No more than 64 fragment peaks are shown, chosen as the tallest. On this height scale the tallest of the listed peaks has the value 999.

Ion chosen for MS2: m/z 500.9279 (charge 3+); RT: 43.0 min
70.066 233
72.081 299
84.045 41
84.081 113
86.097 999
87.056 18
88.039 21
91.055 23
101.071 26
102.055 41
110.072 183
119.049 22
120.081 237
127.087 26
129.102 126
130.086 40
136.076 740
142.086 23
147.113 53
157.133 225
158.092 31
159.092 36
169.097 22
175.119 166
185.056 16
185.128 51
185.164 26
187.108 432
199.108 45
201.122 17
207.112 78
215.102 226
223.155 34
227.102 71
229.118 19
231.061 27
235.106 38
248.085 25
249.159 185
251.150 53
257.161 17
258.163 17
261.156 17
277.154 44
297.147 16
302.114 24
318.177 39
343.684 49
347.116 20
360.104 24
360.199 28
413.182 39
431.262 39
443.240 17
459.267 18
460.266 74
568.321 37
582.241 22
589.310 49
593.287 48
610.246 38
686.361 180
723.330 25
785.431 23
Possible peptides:
1. LYALDDELHLGNK (confidence 99%)
PTMs: none | Chemical formula: C67H105N17O22 | Precursor error: -0.1 ppm | Explained intensity: 46% | Bond coverage: 6 of 12 | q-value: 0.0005 | Neutral mass: 1499.762 Da | Order not fixed by the main ion series: L1-Y2, A3-L8
Annotation:
y1 +K 147.113
y2 +N 261.156
y3 +G 318.177
y4 +L 431.262
y5 +H 568.321
b2 +LY 277.154
y1-H2O 129.102
y1-NH3 130.086
a2 249.159
int. DDE 360.104
immonium E-H2O 84.045
immonium K-NH3 84.081
immonium L/I 86.097
immonium N 87.056
immonium D 88.039
immonium E 102.055
immonium H 110.072
immonium Y 136.076
Further peaks fit a co-eluting peptide: DVVPEWVR [z=2] - y1 175.119, b2 215.102, y3 460.266, y4 589.310, y5 686.361, y6 785.431

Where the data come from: Digestion enzyme: trypsin. Spectra were acquired by HCD fragmentation.